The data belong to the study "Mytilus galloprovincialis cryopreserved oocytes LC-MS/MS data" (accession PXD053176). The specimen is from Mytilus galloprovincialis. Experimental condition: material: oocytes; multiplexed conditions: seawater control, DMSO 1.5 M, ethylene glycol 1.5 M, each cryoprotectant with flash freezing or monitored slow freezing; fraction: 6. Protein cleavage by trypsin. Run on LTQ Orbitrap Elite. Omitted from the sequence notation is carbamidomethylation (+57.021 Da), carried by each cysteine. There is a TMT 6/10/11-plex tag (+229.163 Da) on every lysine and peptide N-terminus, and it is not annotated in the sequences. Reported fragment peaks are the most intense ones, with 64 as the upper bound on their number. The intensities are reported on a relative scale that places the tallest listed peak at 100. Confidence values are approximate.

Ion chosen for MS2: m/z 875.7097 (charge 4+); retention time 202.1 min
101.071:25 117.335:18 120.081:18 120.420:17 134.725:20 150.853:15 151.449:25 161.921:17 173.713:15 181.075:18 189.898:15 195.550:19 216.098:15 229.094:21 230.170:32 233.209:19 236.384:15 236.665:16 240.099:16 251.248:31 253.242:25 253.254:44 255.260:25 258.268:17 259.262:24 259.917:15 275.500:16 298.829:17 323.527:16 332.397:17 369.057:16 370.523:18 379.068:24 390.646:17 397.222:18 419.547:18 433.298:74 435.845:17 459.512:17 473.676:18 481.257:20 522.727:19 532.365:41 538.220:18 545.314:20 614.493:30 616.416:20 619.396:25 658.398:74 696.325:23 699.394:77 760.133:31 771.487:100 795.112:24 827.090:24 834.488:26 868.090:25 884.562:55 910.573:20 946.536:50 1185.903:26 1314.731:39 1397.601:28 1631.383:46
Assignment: LDSLLLAEQINNYCQQIGEFSSQSVGK, 90%
PTMs: only the fixed ones
Formula: C147[13C]8H249N37[15N]2O50S
Theoretical neutral mass: 3498.8070 Da
Backbone bonds with an ion: 8 of 26
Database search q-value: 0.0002
From protein: Eukaryotic translation initiation factor 3 subunit H (MGAL_10B032148, A0A8B6CXE3)
Residues: 289-315
Species: Mytilus galloprovincialis
Fragment ions: 433.298 (y(2)), 532.365 (y(3)), 619.396 (y(4)), 834.488 (y(6)), 545.314 (b(3)), 658.398 (b(4)), 771.487 (b(5)), 884.562 (b(6)), 101.071 (Imm-Q), 120.081 (Imm-F), 230.170 (cleaved tag)